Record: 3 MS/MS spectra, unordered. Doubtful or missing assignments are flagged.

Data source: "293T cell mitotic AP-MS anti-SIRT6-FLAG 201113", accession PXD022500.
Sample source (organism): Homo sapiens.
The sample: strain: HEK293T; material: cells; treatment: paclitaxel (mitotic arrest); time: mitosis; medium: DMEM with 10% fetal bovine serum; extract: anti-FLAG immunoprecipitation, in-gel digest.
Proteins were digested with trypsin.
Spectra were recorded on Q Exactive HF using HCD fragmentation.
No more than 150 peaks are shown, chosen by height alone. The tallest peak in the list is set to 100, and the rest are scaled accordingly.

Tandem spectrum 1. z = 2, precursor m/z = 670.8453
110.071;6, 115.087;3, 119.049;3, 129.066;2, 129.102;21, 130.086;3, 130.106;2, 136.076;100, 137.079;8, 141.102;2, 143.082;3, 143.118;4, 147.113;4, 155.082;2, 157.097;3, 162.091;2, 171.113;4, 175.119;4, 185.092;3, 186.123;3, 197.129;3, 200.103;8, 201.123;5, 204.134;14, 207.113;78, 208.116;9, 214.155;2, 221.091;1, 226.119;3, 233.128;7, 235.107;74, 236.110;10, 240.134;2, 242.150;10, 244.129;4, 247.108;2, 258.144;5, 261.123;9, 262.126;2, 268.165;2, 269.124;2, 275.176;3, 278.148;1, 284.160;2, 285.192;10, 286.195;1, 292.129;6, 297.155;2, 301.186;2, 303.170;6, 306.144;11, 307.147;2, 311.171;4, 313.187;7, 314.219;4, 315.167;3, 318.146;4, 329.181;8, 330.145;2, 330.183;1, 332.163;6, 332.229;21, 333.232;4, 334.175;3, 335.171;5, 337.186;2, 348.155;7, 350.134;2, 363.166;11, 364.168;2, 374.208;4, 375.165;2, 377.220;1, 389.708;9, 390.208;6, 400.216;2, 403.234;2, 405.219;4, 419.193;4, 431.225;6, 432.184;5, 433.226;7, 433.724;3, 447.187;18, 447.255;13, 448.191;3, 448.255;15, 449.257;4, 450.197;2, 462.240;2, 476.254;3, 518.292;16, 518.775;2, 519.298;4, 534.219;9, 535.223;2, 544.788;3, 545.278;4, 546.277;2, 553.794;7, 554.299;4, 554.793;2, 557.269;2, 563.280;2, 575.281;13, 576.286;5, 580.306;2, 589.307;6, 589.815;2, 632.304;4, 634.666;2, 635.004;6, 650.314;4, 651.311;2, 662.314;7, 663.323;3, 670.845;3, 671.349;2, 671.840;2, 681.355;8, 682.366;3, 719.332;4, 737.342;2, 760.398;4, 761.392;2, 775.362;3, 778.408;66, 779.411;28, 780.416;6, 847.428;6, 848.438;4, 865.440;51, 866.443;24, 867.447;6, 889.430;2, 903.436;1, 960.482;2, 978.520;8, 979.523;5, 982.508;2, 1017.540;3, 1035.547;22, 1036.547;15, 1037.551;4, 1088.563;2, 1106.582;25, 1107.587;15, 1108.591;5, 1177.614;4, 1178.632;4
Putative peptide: YAAGLSPYADKGK
Estimated confidence: 99%
PTMs: none
Monoisotopic mass: 1339.6772 Da
Precursor error: -0.9 ppm
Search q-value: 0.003
From protein: NAD-dependent protein deacylase sirtuin-6 (SIRT6, Q8N6T7)
Assigned peaks: 147.11 -> y1+; 204.13 -> y2+; 332.23 -> y3+; 447.26 -> y4+; 518.29 -> y5+; 681.36 -> y6+; 778.41 -> y7+; 389.71 -> y7++; 865.44 -> y8+; 433.23 -> y8++; 978.52 -> y9+; 1035.55 -> y10+; 1106.58 -> y11+; 553.79 -> y11++; 1177.61 -> y12+; 235.11 -> b2+; 306.14 -> b3+; 363.17 -> b4+; 476.25 -> b5+; 563.28 -> b6+; 129.10 -> y1-H2O+; 130.09 -> y1-NH3+; 186.12 -> y2-H2O+; 314.22 -> y3-H2O+; 760.40 -> y7-H2O+; 847.43 -> y8-H2O+; 1017.54 -> y10-H2O+; 1088.56 -> y11-H2O+; 544.79 -> y11-H2O++; 580.31 -> y12-H2O++; 207.11 -> a2+; 278.15 -> a3+; 335.17 -> a4+; 448.26 -> a5+; 670.85 -> parent++; 115.09 -> int(AA-CO); 129.07 -> int(AG); 143.08 -> int(AA); 143.12 -> int(GL-CO); 157.10 -> int(SP-CO); 171.11 -> int(GL); 185.09 -> int(SP); 200.10 -> int(AAG); 201.12 -> int(LS); 233.13 -> int(PY-CO); 240.13 -> int(GLS-H2O); 242.15 -> int(AGL); 244.13 -> int(DK); 258.14 -> int(GLS); 261.12 -> int(PY); 313.19 -> int(AAGL); 315.17 -> int(ADK); 329.18 -> int(AGLS); 330.15 -> int(SPY-H2O); 348.16 -> int(SPY); 350.13 -> int(YAD); 419.19 -> int(SPYA); 447.19 -> int(PYAD); 575.28 -> int(PYADK); 632.30 -> int(PYADKG); 136.08 -> imm(Y); 130.11 -> y1-H2O+ 13C; 137.08 -> imm(Y) 13C; 208.12 -> a2+ 13C; 236.11 -> b2+ 13C; 262.13 -> int(PY) 13C; 307.15 -> b3+ 13C; 330.18 -> int(AGLS) 13C; 333.23 -> y3+ 13C; 364.17 -> b4+ 13C; 390.21 -> y7++ 13C; 433.72 -> y8++ 13C; 448.19 -> int(PYAD) 13C; 449.26 -> a5+ 13C; 519.30 -> y5+ 13C; 554.30 -> y11++ 13C; 576.29 -> int(PYADK) 13C; 671.35 -> parent++ 13C; 779.41 -> y7+ 13C; 780.42 -> y7+ 13C2; 848.44 -> y8-H2O+ 13C; 866.44 -> y8+ 13C; 867.45 -> y8+ 13C2; 979.52 -> y9+ 13C; 1036.55 -> y10+ 13C; 1037.55 -> y10+ 13C2; 1107.59 -> y11+ 13C; 1108.59 -> y11+ 13C2

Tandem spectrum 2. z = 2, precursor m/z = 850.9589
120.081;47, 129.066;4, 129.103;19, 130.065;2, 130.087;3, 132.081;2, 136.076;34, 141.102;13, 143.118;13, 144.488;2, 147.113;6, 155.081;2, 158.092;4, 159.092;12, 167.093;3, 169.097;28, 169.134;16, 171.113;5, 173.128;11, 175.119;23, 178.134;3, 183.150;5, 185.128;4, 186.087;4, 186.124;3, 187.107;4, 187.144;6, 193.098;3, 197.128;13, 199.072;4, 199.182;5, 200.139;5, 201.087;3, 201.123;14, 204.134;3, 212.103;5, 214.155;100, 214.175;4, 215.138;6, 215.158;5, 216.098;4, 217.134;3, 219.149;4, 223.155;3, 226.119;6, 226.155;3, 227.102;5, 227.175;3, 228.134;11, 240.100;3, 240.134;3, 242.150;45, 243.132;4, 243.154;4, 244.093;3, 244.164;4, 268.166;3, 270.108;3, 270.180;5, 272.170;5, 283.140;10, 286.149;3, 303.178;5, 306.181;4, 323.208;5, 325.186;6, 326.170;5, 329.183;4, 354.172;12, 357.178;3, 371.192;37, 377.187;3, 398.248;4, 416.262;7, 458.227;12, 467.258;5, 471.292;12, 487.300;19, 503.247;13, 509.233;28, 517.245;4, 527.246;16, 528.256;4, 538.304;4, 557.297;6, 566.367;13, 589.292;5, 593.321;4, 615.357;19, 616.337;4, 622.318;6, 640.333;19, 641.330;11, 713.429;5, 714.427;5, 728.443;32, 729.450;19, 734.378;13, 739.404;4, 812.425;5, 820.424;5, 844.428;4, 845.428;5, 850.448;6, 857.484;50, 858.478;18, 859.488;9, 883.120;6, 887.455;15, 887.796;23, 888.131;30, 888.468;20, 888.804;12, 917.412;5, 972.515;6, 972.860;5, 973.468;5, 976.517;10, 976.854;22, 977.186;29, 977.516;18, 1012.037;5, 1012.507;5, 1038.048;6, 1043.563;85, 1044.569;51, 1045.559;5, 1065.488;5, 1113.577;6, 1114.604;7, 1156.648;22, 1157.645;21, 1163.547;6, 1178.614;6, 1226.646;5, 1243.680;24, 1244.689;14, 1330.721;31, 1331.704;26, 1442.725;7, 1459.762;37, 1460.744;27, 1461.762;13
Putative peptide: (cam)-ALESSLWELQALQR
Estimated confidence: 35%
Other candidates: something unlisted (65%)
Assigned peaks: 175.12 -> y1+; 303.18 -> y2+; 416.26 -> y3+; 487.30 -> y4+; 615.36 -> y5+; 728.44 -> y6+; 857.48 -> y7+; 1043.56 -> y8+; 1156.65 -> y9+; 1243.68 -> y10+; 1330.72 -> y11+; 1459.76 -> y12+; 129.07 -> b1+; 242.15 -> b2+; 371.19 -> b3+; 458.23 -> b4+; 844.43 -> b7+; 973.47 -> b8+; 158.09 -> y1-NH3+; 286.15 -> y2-NH3+; 398.25 -> y3-H2O+; 1226.65 -> y10-NH3+; 1442.73 -> y12-NH3+; 527.25 -> b5-H2O+; 640.33 -> b6-H2O+; 214.16 -> a2+; 173.13 -> int(SL-CO); 185.13 -> int(AL); 201.12 -> int(SL); 215.14 -> int(LE-CO); 243.13 -> int(LE); 159.09 -> imm(W); 215.16 -> a2+ 13C; 243.15 -> b2+ 13C; 641.33 -> b6-H2O+ 13C; 729.45 -> y6+ 13C; 845.43 -> b7+ 13C; 1044.57 -> y8+ 13C; 1157.65 -> y9+ 13C; 1244.69 -> y10+ 13C

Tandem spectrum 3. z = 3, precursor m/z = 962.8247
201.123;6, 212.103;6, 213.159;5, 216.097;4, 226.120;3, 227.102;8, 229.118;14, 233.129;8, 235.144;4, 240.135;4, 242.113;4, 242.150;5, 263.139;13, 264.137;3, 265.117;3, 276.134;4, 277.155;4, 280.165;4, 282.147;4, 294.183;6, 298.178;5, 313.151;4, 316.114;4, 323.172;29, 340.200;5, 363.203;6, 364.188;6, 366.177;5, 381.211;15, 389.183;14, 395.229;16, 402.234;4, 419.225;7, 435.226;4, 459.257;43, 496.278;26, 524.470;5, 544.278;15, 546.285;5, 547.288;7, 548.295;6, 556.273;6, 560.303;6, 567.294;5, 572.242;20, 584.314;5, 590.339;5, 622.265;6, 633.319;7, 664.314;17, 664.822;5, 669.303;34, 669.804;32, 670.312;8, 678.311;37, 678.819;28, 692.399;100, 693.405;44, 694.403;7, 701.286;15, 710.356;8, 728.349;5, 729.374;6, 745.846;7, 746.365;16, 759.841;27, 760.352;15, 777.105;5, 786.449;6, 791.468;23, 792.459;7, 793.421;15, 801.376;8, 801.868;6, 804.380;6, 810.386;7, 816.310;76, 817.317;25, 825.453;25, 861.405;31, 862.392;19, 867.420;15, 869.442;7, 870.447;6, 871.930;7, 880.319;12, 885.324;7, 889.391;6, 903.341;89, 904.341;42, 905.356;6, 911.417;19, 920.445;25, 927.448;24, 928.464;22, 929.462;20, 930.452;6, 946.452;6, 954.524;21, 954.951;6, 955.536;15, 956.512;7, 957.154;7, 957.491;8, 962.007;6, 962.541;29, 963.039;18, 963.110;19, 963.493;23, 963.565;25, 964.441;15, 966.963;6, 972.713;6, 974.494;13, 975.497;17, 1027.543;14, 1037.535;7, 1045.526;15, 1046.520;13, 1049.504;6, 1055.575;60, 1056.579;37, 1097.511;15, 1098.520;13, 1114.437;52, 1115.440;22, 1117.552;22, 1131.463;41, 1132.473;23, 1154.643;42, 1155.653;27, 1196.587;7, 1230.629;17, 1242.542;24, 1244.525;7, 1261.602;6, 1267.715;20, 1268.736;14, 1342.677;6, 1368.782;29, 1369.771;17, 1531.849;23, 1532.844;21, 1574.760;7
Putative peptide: (cam)-RNEDEDSPNKLYTLVTYVPVTTFK
Estimated confidence: 55%
Other candidates: RNED(cam)EDSPNKLYTLVTYVPVTTFK (10%); RNE(cam)DEDSPNKLYTLVTYVPVTTFK (5%); something unlisted (30%)
Assigned peaks (top candidate): 294.18 -> y2+; 395.23 -> y3+; 496.28 -> y4+; 298.18 -> y5++; 692.40 -> y6+; 791.47 -> y7+; 954.52 -> y8+; 1055.58 -> y9+; 1154.64 -> y10+; 1267.72 -> y11+; 1368.78 -> y12+; 1531.85 -> y13+; 572.24 -> b4+; 701.29 -> b5+; 816.31 -> b6+; 903.34 -> b7+; 1114.44 -> b9+; 1242.54 -> b10+; 678.31 -> b11++; 759.84 -> b12++; 966.96 -> b16++; 277.16 -> y2-NH3+; 1027.54 -> y18-NH3++; 885.32 -> b7-H2O+; 669.30 -> b11-H2O++; 801.38 -> b13-H2O++; 801.87 -> b13-NH3++; 957.15 -> parent-NH3+++; 201.12 -> int(VT); 212.10 -> int(PN); 213.16 -> int(LV); 235.14 -> int(YV-CO); 263.14 -> int(YV); 265.12 -> int(YT); 340.20 -> int(PNK); 364.19 -> int(VTY); 459.26 -> int(YVPV); 669.80 -> b11-H2O++ 13C; 670.31 -> b11-H2O++ 13C2; 678.82 -> b11++ 13C; 693.41 -> y6+ 13C; 694.40 -> y6+ 13C2; 817.32 -> b6+ 13C; 904.34 -> b7+ 13C; 957.49 -> parent-NH3+++ 13C; 1056.58 -> y9+ 13C; 1115.44 -> b9+ 13C; 1155.65 -> y10+ 13C; 1532.84 -> y13+ 13C